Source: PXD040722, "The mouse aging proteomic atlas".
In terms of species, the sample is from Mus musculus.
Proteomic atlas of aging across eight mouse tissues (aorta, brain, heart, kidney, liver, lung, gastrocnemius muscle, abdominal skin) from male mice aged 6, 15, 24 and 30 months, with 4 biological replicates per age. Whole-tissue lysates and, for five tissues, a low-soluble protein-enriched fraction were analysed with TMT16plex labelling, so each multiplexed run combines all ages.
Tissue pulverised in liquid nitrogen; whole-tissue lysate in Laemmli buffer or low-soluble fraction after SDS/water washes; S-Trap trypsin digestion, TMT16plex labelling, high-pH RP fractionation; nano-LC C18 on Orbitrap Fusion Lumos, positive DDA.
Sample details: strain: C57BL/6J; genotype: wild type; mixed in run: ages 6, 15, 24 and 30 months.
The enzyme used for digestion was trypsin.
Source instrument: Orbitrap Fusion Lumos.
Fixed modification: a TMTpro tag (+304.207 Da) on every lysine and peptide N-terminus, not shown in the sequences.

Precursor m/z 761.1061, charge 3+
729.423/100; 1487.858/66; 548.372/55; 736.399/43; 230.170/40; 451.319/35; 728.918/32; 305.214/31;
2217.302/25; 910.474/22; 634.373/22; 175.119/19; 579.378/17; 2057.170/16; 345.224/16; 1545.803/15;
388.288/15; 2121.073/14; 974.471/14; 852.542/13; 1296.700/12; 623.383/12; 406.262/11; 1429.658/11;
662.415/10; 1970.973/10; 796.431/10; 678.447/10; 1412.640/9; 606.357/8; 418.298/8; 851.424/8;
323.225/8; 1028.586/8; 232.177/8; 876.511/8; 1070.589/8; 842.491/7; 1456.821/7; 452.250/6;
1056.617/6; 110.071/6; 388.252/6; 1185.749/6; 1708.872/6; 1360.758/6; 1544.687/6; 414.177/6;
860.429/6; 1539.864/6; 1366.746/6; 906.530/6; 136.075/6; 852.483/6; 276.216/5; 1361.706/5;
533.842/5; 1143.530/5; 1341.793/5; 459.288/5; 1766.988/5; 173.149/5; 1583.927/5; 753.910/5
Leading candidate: TLDKFQDM(+15.99)VQK
P(correct): 99%
Modified residues: oxidation on M8 | Chemical formula: C83[13C]21H172N18[15N]6O29S | Mass error: -0.2 ppm | Backbone bonds with an ion: 8 of 10 | Taxon: Mus musculus | Measured neutral mass: 2280.296 Da | Order not shown by the fragments: L2-D3, F5-Q6
Labelled peaks: 305.214 is whole tag; 406.262 is b1; 451.319 is y1; 533.842 is b4++; 579.378 is y2; 634.373 is b3; 678.447 is y3; 728.918 is b7++; 876.511 is y5-CH4SO; 1341.793 is b6; 1456.821 is b7; 1539.864 is b8-CH4SO; 1766.988 is b10-CH4SO